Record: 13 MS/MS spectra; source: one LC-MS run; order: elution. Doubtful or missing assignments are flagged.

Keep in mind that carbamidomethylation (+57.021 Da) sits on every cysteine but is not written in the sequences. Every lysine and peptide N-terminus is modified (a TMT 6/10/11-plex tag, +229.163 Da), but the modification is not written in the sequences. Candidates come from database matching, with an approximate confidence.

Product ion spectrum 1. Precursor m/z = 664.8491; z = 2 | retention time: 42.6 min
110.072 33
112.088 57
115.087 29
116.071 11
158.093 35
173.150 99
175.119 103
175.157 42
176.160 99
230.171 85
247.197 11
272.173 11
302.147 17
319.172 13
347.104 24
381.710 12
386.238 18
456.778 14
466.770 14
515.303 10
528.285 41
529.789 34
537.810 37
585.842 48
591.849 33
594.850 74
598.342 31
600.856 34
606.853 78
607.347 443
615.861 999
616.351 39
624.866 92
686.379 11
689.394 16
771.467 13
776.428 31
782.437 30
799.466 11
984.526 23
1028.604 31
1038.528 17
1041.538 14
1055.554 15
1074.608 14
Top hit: S(ph)RSGSIIGSR
Match confidence: very high
Molecular formula: C48[13C]4H95N17[15N]O20P
Calculated monoisotopic mass: 1327.6812 Da
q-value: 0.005
Peak labels:
110.072 33 none
112.088 57 imm(R-NH3)
115.087 29 none
116.071 11 none
158.093 35 y1-NH3
173.150 99 none
175.119 103 y1
175.157 42 none
176.160 99 none
230.171 85 tag ion
247.197 11 none
272.173 11 none
302.147 17 y3-NH3
319.172 13 y3
347.104 24 none
381.710 12 none
386.238 18 none
456.778 14 b7-H3PO4²⁺
466.770 14 y9²⁺
515.303 10 none
528.285 41 none
529.789 34 none
537.810 37 none
585.842 48 none
591.849 33 none
594.850 74 none
598.342 31 none
600.856 34 none
606.853 78 none
607.347 443 none
615.861 999 prec-H3PO4²⁺
616.351 39 none
624.866 92 none
686.379 11 b5-H3PO4
689.394 16 y7
771.467 13 none
776.428 31 y8
782.437 30 none
799.466 11 b6-H3PO4
984.526 23 none
1028.604 31 none
1038.528 17 none
1041.538 14 none
1055.554 15 none
1074.608 14 none

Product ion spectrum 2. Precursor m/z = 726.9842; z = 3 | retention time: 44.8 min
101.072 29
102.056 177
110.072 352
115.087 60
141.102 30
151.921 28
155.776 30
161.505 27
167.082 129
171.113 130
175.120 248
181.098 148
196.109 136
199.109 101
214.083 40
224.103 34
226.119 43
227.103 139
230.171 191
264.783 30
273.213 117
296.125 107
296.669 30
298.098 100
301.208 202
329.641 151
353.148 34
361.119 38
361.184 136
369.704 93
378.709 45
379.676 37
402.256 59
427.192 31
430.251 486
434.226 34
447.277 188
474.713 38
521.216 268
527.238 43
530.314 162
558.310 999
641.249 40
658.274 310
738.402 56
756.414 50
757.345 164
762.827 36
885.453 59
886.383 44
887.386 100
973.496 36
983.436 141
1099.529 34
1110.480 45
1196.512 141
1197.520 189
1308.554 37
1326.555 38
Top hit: AEQPTESGS(ph)PEVHCGER
Match confidence: low
Runners-up: AEQPTES(ph)GSPEVHCGER (low)
Localization is not certain.
Peak labels (best match):
101.072 29 imm(Q)
102.056 177 imm(E)
110.072 352 imm(H)
115.087 60 none
141.102 30 none
151.921 28 none
155.776 30 none
161.505 27 none
167.082 129 none
171.113 130 PT-CO internal
175.120 248 y1
181.098 148 y3²⁺
196.109 136 none
199.109 101 PT internal
214.083 40 none
224.103 34 none
226.119 43 QP internal
227.103 139 PE internal
230.171 191 tag ion
264.783 30 none
273.213 117 a1
296.125 107 none
296.669 30 none
298.098 100 HC internal
301.208 202 b1
329.641 151 y5²⁺
353.148 34 none
361.119 38 none
361.184 136 y3
369.704 93 none
378.709 45 none
379.676 37 none
402.256 59 a2
427.192 31 none
430.251 486 b2
434.226 34 none
447.277 188 none
474.713 38 none
521.216 268 y4
527.238 43 none
530.314 162 a3
558.310 999 b3
641.249 40 y5-NH3
658.274 310 y5
738.402 56 b5-H2O
756.414 50 b5
757.345 164 y6
762.827 36 none
885.453 59 b6
886.383 44 y7
887.386 100 none
973.496 36 none
983.436 141 y8
1099.529 34 none
1110.480 45 none
1196.512 141 b9
1197.520 189 b9 M+1
1308.554 37 none
1326.555 38 none

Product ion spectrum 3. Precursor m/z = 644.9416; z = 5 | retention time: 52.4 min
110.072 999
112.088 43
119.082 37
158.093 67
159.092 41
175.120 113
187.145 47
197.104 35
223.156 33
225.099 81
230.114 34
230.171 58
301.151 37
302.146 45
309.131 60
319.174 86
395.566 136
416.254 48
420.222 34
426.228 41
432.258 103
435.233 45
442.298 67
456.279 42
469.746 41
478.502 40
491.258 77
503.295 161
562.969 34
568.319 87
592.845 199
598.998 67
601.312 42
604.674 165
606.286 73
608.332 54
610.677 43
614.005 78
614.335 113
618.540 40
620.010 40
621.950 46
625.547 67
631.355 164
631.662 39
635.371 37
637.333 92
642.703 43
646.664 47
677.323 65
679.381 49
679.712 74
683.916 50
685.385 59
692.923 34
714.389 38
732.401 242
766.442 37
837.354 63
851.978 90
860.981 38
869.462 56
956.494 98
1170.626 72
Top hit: EKDRQS(ph)PLHGNHITISHTQAIGSR
Match confidence: very high
Molecular formula: C128[13C]8H225N42[15N]2O44P
Calculated monoisotopic mass: 3219.6668 Da
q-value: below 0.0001
Peak labels:
110.072 999 imm(H)
112.088 43 imm(R-NH3)
119.082 37 none
158.093 67 y1-NH3
159.092 41 none
175.120 113 y1
187.145 47 none
197.104 35 SH-CO internal
223.156 33 none
225.099 81 SH internal
230.114 34 TQ internal
230.171 58 tag ion
301.151 37 TQA internal
302.146 45 y3-NH3
309.131 60 HGN internal
319.174 86 y3
395.566 136 none
416.254 48 b3²⁺
420.222 34 none
426.228 41 y8-H2O²⁺
432.258 103 y4
435.233 45 y8²⁺
442.298 67 none
456.279 42 none
469.746 41 y9-H2O²⁺
478.502 40 none
491.258 77 none
503.295 161 y5
562.969 34 b10³⁺
568.319 87 none
592.845 199 b6-H3PO4²⁺
598.998 67 none
601.312 42 none
604.674 165 none
606.286 73 none
608.332 54 none
610.677 43 none
614.005 78 none
614.335 113 none
618.540 40 none
620.010 40 none
621.950 46 none
625.547 67 none
631.355 164 y6
631.662 39 none
635.371 37 none
637.333 92 none
642.703 43 none
646.664 47 b12³⁺
677.323 65 none
679.381 49 none
679.712 74 none
683.916 50 none
685.385 59 none
692.923 34 none
714.389 38 y7-H2O
732.401 242 y7
766.442 37 b9-H3PO4²⁺
837.354 63 none
851.978 90 b11-H3PO4²⁺
860.981 38 none
869.462 56 y8
956.494 98 y9
1170.626 72 y11

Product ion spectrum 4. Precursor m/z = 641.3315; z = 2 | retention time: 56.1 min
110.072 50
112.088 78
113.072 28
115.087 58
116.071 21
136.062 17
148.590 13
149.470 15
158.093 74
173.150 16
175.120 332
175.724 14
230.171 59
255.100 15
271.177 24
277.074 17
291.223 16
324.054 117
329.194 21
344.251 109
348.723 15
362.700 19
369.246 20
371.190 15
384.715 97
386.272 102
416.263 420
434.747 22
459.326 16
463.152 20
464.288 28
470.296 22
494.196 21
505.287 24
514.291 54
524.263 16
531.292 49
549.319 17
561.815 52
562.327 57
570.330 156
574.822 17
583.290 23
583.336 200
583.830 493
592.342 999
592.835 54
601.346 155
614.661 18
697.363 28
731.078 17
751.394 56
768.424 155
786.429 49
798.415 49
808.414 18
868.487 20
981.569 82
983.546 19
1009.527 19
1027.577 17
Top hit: RTPS(ph)DGALR
Match confidence: moderate
Runners-up: RT(ph)PSDGALR (very low)
Localization is not certain.
Peak labels (best match):
110.072 50 none
112.088 78 imm(R-NH3)
113.072 28 none
115.087 58 none
116.071 21 none
136.062 17 none
148.590 13 none
149.470 15 none
158.093 74 y1-NH3
173.150 16 none
175.120 332 y1
175.724 14 none
230.171 59 tag ion
255.100 15 none
271.177 24 y2-NH3
277.074 17 none
291.223 16 none
324.054 117 none
329.194 21 none
344.251 109 none
348.723 15 none
362.700 19 none
369.246 20 none
371.190 15 none
384.715 97 b5-H3PO4²⁺
386.272 102 b1
416.263 420 y4
434.747 22 none
459.326 16 a2
463.152 20 none
464.288 28 none
470.296 22 b2-NH3
494.196 21 none
505.287 24 b8-H3PO4²⁺
514.291 54 none
524.263 16 none
531.292 49 y5
549.319 17 none
561.815 52 none
562.327 57 none
570.330 156 none
574.822 17 none
583.290 23 none
583.336 200 none
583.830 493 none
592.342 999 prec-H3PO4²⁺
592.835 54 none
601.346 155 none
614.661 18 none
697.363 28 y7-H3PO4
731.078 17 none
751.394 56 none
768.424 155 b5-H3PO4
786.429 49 none
798.415 49 y8-H3PO4
808.414 18 none
868.487 20 none
981.569 82 none
983.546 19 none
1009.527 19 none
1027.577 17 none

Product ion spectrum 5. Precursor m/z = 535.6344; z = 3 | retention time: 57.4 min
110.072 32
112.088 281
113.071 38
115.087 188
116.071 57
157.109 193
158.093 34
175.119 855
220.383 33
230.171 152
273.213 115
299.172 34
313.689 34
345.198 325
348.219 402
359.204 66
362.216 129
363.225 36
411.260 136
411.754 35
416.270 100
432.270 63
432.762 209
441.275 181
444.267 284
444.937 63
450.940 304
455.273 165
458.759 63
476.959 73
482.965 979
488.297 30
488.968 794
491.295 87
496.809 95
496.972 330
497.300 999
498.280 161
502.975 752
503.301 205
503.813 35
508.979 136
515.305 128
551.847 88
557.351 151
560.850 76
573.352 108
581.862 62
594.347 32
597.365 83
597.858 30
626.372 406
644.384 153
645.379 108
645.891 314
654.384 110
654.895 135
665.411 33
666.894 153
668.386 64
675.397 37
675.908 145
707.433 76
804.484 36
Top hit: DVLS(ph)PLRPSRR
Match confidence: very high
Molecular formula: C63[13C]4H119N21[15N]O21P
Calculated monoisotopic mass: 1603.8762 Da
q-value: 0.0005
Peak labels:
110.072 32 none
112.088 281 imm(R-NH3)
113.071 38 none
115.087 188 none
116.071 57 none
157.109 193 y1-H2O
158.093 34 y1-NH3
175.119 855 y1
220.383 33 none
230.171 152 tag ion
273.213 115 none
299.172 34 none
313.689 34 none
345.198 325 b1
348.219 402 none
359.204 66 none
362.216 129 none
363.225 36 none
411.260 136 none
411.754 35 none
416.270 100 a2
432.270 63 y7-H2O²⁺
432.762 209 y7-NH3²⁺
441.275 181 y7²⁺
444.267 284 b2
444.937 63 none
450.940 304 none
455.273 165 none
458.759 63 none
476.959 73 none
482.965 979 none
488.297 30 none
488.968 794 none
491.295 87 none
496.809 95 b7-H3PO4²⁺
496.972 330 none
497.300 999 y4-H2O
498.280 161 y4-NH3
502.975 752 prec-H3PO4³⁺
503.301 205 none
503.813 35 none
508.979 136 none
515.305 128 y4
551.847 88 none
557.351 151 b3
560.850 76 none
573.352 108 none
581.862 62 y10-H3PO4²⁺
594.347 32 none
597.365 83 none
597.858 30 none
626.372 406 b4-H3PO4
644.384 153 none
645.379 108 none
645.891 314 none
654.384 110 y5-NH3
654.895 135 none
665.411 33 none
666.894 153 none
668.386 64 none
675.397 37 none
675.908 145 none
707.433 76 PLRPSR internal
804.484 36 none

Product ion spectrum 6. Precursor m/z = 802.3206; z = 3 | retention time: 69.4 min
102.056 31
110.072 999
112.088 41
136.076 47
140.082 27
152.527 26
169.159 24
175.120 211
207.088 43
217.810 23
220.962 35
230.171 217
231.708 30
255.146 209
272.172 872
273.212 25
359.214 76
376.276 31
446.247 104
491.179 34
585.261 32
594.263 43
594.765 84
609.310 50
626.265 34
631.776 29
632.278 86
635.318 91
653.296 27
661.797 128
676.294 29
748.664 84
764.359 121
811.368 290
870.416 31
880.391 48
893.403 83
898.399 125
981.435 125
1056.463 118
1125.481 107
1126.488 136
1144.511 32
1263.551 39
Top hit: ESYSDSM(ox)HS(ph)YEEFSEPR
Match confidence: very high
Molecular formula: C96[13C]4H143N23[15N]O41PS
Calculated monoisotopic mass: 2403.9405 Da
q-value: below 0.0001
Peak labels:
102.056 31 imm(E)
110.072 999 imm(H)
112.088 41 imm(R-NH3)
136.076 47 imm(Y)
140.082 27 none
152.527 26 none
169.159 24 none
175.120 211 y1
207.088 43 none
217.810 23 none
220.962 35 none
230.171 217 tag ion
231.708 30 none
255.146 209 y2-NH3
272.172 872 y2
273.212 25 none
359.214 76 b1
376.276 31 none
446.247 104 b2
491.179 34 none
585.261 32 none
594.263 43 none
594.765 84 none
609.310 50 b3
626.265 34 b9-H3PO4²⁺
631.776 29 y10-H3PO4²⁺
632.278 86 none
635.318 91 y5
653.296 27 none
661.797 128 none
676.294 29 none
748.664 84 none
764.359 121 y6
811.368 290 b5
870.416 31 none
880.391 48 b6-H2O
893.403 83 y7
898.399 125 b6
981.435 125 b7-CH4SO
1056.463 118 y8
1125.481 107 y9-H3PO4
1126.488 136 y9-H3PO4 M+1
1144.511 32 none
1263.551 39 none

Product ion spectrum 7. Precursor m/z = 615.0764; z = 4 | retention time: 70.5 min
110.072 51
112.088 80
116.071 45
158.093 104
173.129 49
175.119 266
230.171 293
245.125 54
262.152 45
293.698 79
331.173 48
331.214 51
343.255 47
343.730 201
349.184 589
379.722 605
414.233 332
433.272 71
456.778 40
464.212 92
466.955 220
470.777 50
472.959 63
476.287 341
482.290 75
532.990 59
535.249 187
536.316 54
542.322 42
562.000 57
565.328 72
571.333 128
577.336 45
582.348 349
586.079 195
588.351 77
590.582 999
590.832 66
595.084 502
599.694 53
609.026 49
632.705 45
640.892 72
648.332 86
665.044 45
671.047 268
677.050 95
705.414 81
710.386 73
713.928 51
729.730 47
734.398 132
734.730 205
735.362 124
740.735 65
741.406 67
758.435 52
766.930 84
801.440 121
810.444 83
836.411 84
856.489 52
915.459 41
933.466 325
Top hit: LSRGDS(ph)LKEPTSIADSSR
Match confidence: very high
Molecular formula: C94[13C]8H176N27[15N]2O38P
Calculated monoisotopic mass: 2456.2678 Da
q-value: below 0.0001
Peak labels:
110.072 51 none
112.088 80 imm(R-NH3)
116.071 45 none
158.093 104 y1-NH3
173.129 49 none
175.119 266 y1
230.171 293 tag ion
245.125 54 y2-NH3
262.152 45 y2
293.698 79 b3²⁺
331.173 48 y3-H2O
331.214 51 none
343.255 47 b1
343.730 201 none
349.184 589 y3
379.722 605 b5²⁺
414.233 332 b6-H3PO4²⁺
433.272 71 none
456.778 40 none
464.212 92 y4
466.955 220 none
470.777 50 b7-H3PO4²⁺
472.959 63 none
476.287 341 none
482.290 75 none
532.990 59 none
535.249 187 y5
536.316 54 none
542.322 42 none
562.000 57 none
565.328 72 none
571.333 128 none
577.336 45 none
582.348 349 none
586.079 195 none
588.351 77 none
590.582 999 prec-H3PO4⁴⁺
590.832 66 prec-H3PO4⁴⁺ M+1
595.084 502 none
599.694 53 none
609.026 49 none
632.705 45 none
640.892 72 none
648.332 86 y6
665.044 45 none
671.047 268 none
677.050 95 none
705.414 81 none
710.386 73 y11²⁺
713.928 51 b9-H3PO4²⁺
729.730 47 none
734.398 132 none
734.730 205 none
735.362 124 y7
740.735 65 none
741.406 67 b5-NH3
758.435 52 b5
766.930 84 y12²⁺
801.440 121 y13-H3PO4²⁺
810.444 83 none
836.411 84 y8
856.489 52 b12-H3PO4²⁺
915.459 41 y9-H2O
933.466 325 y9

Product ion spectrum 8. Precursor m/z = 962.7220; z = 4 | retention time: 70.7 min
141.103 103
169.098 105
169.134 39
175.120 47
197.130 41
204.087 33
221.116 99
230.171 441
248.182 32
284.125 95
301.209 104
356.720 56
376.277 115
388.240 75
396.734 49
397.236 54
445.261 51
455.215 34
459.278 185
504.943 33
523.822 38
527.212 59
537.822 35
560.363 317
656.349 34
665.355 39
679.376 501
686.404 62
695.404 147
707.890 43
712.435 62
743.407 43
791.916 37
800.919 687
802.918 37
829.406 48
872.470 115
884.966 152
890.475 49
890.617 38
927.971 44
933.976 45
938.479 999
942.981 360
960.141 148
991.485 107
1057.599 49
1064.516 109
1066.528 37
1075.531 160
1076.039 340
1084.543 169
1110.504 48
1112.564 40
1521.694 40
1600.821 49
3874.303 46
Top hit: ASAPRPPPAPADGADPAPVEESEARPDGEGS(ph)PSK
Match confidence: high
Molecular formula: C155[13C]8H258N43[15N]2O60P
Calculated monoisotopic mass: 3846.8467 Da
Peak labels:
141.103 103 AP-CO internal
169.098 105 AP internal
169.134 39 PV-CO internal
175.120 47 none
197.130 41 PV internal
204.087 33 none
221.116 99 none
230.171 441 tag ion
248.182 32 none
284.125 95 PAD internal
301.209 104 b1
356.720 56 b5²⁺
376.277 115 y1
388.240 75 b2
396.734 49 b6-NH3²⁺
397.236 54 none
445.261 51 b7-NH3²⁺
455.215 34 PVEE internal
459.278 185 b3
504.943 33 none
523.822 38 none
527.212 59 PADGAD internal
537.822 35 b9²⁺
560.363 317 y3
656.349 34 y11-H3PO4²⁺
665.355 39 none
679.376 501 b12²⁺
686.404 62 y5-H3PO4
695.404 147 b5-NH3
707.890 43 b13²⁺
712.435 62 b5
743.407 43 b14²⁺
791.916 37 b15-H2O²⁺
800.919 687 b15²⁺
802.918 37 none
829.406 48 none
872.470 115 y7-H3PO4
884.966 152 b17²⁺
890.475 49 none
890.617 38 none
927.971 44 none
933.976 45 none
938.479 999 none
942.981 360 none
960.141 148 b27³⁺
991.485 107 y17-H3PO4²⁺
1057.599 49 b9-NH3
1064.516 109 none
1066.528 37 none
1075.531 160 y19-H3PO4²⁺
1076.039 340 y19-H3PO4²⁺ M+1
1084.543 169 y9-H3PO4
1110.504 48 none
1112.564 40 none
1521.694 40 y12-NH3
1600.821 49 b15
3874.303 46 none

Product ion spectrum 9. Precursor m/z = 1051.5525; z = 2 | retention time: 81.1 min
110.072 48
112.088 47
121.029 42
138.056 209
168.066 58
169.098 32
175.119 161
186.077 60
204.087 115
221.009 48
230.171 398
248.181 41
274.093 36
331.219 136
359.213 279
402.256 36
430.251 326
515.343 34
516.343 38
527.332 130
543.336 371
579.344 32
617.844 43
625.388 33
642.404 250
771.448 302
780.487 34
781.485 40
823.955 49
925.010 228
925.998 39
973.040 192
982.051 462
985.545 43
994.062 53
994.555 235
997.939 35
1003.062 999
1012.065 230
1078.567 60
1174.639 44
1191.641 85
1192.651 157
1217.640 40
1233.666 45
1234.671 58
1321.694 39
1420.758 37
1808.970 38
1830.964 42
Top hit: EALVEPASES(ph)PRPALAR
Match confidence: high
Runners-up: EALVEPAS(ph)ESPRPALAR (very low)
Localization is not certain.
Molecular formula: C85[13C]4H150N24[15N]O31P
Calculated monoisotopic mass: 2101.0772 Da
Peak labels (best match):
110.072 48 none
112.088 47 imm(R-NH3)
121.029 42 none
138.056 209 none
168.066 58 none
169.098 32 none
175.119 161 y1
186.077 60 none
204.087 115 none
221.009 48 none
230.171 398 tag ion
248.181 41 none
274.093 36 none
331.219 136 a1
359.213 279 b1
402.256 36 a2
430.251 326 b2
515.343 34 a3
516.343 38 none
527.332 130 y5
543.336 371 b3
579.344 32 none
617.844 43 none
625.388 33 none
642.404 250 b4
771.448 302 b5
780.487 34 y7
781.485 40 none
823.955 49 none
925.010 228 none
925.998 39 none
973.040 192 none
982.051 462 none
985.545 43 none
994.062 53 none
994.555 235 none
997.939 35 none
1003.062 999 none
1012.065 230 none
1078.567 60 none
1174.639 44 none
1191.641 85 none
1192.651 157 none
1217.640 40 none
1233.666 45 y12-H3PO4
1234.671 58 y12-H3PO4 M+1
1321.694 39 b11-H3PO4
1420.758 37 none
1808.970 38 none
1830.964 42 none

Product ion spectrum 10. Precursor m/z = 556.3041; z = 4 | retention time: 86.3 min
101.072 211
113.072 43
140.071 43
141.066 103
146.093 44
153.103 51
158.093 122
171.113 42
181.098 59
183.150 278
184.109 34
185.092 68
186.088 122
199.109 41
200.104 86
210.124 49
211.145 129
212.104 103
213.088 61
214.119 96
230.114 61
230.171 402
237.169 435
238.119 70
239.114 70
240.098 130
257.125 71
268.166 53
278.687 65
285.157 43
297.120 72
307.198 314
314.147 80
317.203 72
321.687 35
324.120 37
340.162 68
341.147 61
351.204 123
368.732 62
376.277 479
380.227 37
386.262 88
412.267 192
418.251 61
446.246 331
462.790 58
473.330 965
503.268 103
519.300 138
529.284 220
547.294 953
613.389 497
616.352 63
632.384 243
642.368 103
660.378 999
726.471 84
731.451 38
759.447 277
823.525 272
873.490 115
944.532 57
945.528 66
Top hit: SETLVNAQQTPLGT(ph)PK
Match confidence: very high
Molecular formula: C88[13C]8H163N22[15N]2O33P
Calculated monoisotopic mass: 2221.1761 Da
Peak labels:
101.072 211 imm(Q)
113.072 43 none
140.071 43 none
141.066 103 none
146.093 44 none
153.103 51 none
158.093 122 NA-CO internal
171.113 42 LG internal
181.098 59 TP-H2O internal
183.150 278 PL-CO internal
184.109 34 none
185.092 68 none
186.088 122 NA internal
199.109 41 TP internal
200.104 86 AQ internal
210.124 49 none
211.145 129 PL internal
212.104 103 QT-H2O internal
213.088 61 none
214.119 96 VN internal
230.114 61 QT internal
230.171 402 tag ion
237.169 435 y2²⁺
238.119 70 none
239.114 70 none
240.098 130 none
257.125 71 QQ internal
268.166 53 PLG internal
278.687 65 y3-H3PO4²⁺
285.157 43 VNA internal
297.120 72 none
307.198 314 y4-H3PO4²⁺
314.147 80 NAQ internal
317.203 72 b1
321.687 35 none
324.120 37 none
340.162 68 none
341.147 61 none
351.204 123 none
368.732 62 none
376.277 479 y1
380.227 37 none
386.262 88 none
412.267 192 y6-H3PO4²⁺
418.251 61 a2
446.246 331 b2
462.790 58 y7-H3PO4²⁺
473.330 965 y2
503.268 103 y7-NH3²⁺
519.300 138 a3
529.284 220 b3-H2O
547.294 953 b3
613.389 497 y4-H3PO4
616.352 63 none
632.384 243 a4
642.368 103 b4-H2O
660.378 999 b4
726.471 84 y5-H3PO4
731.451 38 a5
759.447 277 b5
823.525 272 y6-H3PO4
873.490 115 b6
944.532 57 b7
945.528 66 b7 M+1

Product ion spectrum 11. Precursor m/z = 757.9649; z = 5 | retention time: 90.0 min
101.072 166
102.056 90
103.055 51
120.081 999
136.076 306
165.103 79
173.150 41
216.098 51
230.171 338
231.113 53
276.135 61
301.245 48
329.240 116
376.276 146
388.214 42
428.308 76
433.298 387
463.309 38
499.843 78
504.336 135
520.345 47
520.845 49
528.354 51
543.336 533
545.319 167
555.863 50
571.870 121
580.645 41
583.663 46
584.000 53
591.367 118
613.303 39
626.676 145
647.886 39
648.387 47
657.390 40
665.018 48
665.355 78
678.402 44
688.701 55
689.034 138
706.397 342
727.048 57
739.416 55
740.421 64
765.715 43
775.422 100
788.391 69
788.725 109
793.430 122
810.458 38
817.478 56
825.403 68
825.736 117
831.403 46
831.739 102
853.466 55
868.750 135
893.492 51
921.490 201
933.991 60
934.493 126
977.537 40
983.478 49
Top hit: VVDYSQFQES(ph)DDADEDYGRDSGPPAKK
Match confidence: high
Molecular formula: C152[13C]12H249N37[15N]3O60P
Calculated monoisotopic mass: 3784.7714 Da
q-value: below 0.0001
Peak labels:
101.072 166 imm(Q)
102.056 90 imm(E)
103.055 51 none
120.081 999 imm(F)
136.076 306 imm(Y)
165.103 79 none
173.150 41 none
216.098 51 SQ internal
230.171 338 tag ion
231.113 53 none
276.135 61 QF internal
301.245 48 a1
329.240 116 b1
376.276 146 y1
388.214 42 none
428.308 76 b2
433.298 387 none
463.309 38 none
499.843 78 y5²⁺
504.336 135 none
520.345 47 none
520.845 49 none
528.354 51 y6²⁺
543.336 533 b3
545.319 167 y11³⁺
555.863 50 none
571.870 121 y7²⁺
580.645 41 none
583.663 46 y12³⁺
584.000 53 y12³⁺ M+1
591.367 118 none
613.303 39 none
626.676 145 y13³⁺
647.886 39 none
648.387 47 none
657.390 40 none
665.018 48 y14³⁺
665.355 78 y14³⁺ M+1
678.402 44 a4
688.701 55 y15³⁺
689.034 138 none
706.397 342 b4
727.048 57 none
739.416 55 none
740.421 64 none
765.715 43 none
775.422 100 b5-H2O
788.391 69 none
788.725 109 none
793.430 122 b5
810.458 38 none
817.478 56 y11²⁺
825.403 68 none
825.736 117 none
831.403 46 none
831.739 102 none
853.466 55 none
868.750 135 none
893.492 51 a6
921.490 201 b6
933.991 60 none
934.493 126 none
977.537 40 none
983.478 49 none

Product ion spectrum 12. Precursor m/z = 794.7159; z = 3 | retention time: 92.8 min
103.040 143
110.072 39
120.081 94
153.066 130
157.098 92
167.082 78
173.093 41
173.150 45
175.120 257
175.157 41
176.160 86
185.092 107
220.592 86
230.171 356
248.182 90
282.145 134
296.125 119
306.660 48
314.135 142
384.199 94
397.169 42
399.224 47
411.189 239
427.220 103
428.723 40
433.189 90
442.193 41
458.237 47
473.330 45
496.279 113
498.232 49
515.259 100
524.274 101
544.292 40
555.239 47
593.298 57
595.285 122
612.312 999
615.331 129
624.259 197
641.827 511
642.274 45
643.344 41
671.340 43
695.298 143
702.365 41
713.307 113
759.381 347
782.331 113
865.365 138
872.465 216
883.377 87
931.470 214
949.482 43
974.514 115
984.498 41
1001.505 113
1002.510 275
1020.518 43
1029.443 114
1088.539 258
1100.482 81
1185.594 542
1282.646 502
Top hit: S(ph)TGSASTAGAPPSELFPGPGER
Match confidence: moderate
Runners-up: ST(ph)GSASTAGAPPSELFPGPGER (very low)
Localization is not certain.
Peak labels (best match):
103.040 143 none
110.072 39 none
120.081 94 imm(F)
153.066 130 none
157.098 92 PS-CO internal
167.082 78 PS-H2O internal
173.093 41 TA internal
173.150 45 none
175.120 257 y1
175.157 41 none
176.160 86 none
185.092 107 PS internal
220.592 86 none
230.171 356 tag ion
248.182 90 none
282.145 134 PPS internal
296.125 119 PSE-H2O internal
306.660 48 y6²⁺
314.135 142 PSE internal
384.199 94 none
397.169 42 b1
399.224 47 none
411.189 239 PPSE internal
427.220 103 PSEL internal
428.723 40 none
433.189 90 none
442.193 41 none
458.237 47 y4
473.330 45 none
496.279 113 none
498.232 49 y5-NH3
515.259 100 y5
524.274 101 PPSEL internal
544.292 40 b4-H3PO4
555.239 47 b3
593.298 57 y11²⁺
595.285 122 y6-NH3
612.312 999 y6
615.331 129 b5-H3PO4
624.259 197 b4-H2O
641.827 511 y12²⁺
642.274 45 b4
643.344 41 none
671.340 43 PPSELF internal
695.298 143 b5-H2O
702.365 41 b6-H3PO4
713.307 113 b5
759.381 347 y7
782.331 113 b6-H2O
865.365 138 none
872.465 216 y8
883.377 87 b7-H2O
931.470 214 b9-H3PO4
949.482 43 none
974.514 115 none
984.498 41 none
1001.505 113 y9
1002.510 275 b10-H3PO4
1020.518 43 none
1029.443 114 b9
1088.539 258 y10
1100.482 81 b10
1185.594 542 y11
1282.646 502 y12

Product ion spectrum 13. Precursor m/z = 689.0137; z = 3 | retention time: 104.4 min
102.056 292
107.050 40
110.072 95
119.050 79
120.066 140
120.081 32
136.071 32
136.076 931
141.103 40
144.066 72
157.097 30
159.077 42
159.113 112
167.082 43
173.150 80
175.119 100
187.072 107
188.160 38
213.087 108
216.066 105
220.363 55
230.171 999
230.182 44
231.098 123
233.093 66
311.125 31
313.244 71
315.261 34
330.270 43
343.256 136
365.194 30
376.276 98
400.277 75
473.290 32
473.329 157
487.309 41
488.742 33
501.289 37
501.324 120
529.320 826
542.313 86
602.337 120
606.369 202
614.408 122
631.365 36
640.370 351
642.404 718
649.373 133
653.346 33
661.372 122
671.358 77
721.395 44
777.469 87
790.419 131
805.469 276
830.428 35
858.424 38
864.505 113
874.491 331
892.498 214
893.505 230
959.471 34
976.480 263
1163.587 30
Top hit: LGELYSVGES(ph)DKET
Match confidence: very high
Molecular formula: C81[13C]8H144N17[15N]2O34P
Calculated monoisotopic mass: 2064.0070 Da
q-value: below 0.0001
Peak labels:
102.056 292 y1-H2O
107.050 40 none
110.072 95 none
119.050 79 none
120.066 140 y1
120.081 32 none
136.071 32 none
136.076 931 imm(Y)
141.103 40 none
144.066 72 none
157.097 30 VG internal
159.077 42 GE-CO internal
159.113 112 none
167.082 43 none
173.150 80 none
175.119 100 none
187.072 107 GE internal
188.160 38 none
213.087 108 none
216.066 105 none
220.363 55 none
230.171 999 tag ion
230.182 44 none
231.098 123 y2-H2O
233.093 66 none
311.125 31 none
313.244 71 none
315.261 34 a1
330.270 43 none
343.256 136 b1
365.194 30 none
376.276 98 none
400.277 75 b2
473.290 32 DK internal
473.329 157 none
487.309 41 KE internal
488.742 33 y7-H3PO4²⁺
501.289 37 none
501.324 120 a3
529.320 826 b3
542.313 86 none
602.337 120 DKE internal
606.369 202 y3
614.408 122 a4
631.365 36 none
640.370 351 none
642.404 718 b4
649.373 133 none
653.346 33 none
661.372 122 none
671.358 77 none
721.395 44 y4
777.469 87 a5
790.419 131 y5-H3PO4
805.469 276 b5
830.428 35 none
858.424 38 none
864.505 113 a6
874.491 331 b6-H2O
892.498 214 b6
893.505 230 b6 M+1
959.471 34 none
976.480 263 y7-H3PO4
1163.587 30 none

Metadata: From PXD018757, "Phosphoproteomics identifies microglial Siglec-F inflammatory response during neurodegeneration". This one is from Mus musculus. Sample details: method: TMT labelled, phosphopeptide enrichment, LC-MS/MS. Proteins were cut into peptides with trypsin. Peptide fragmentation: HCD.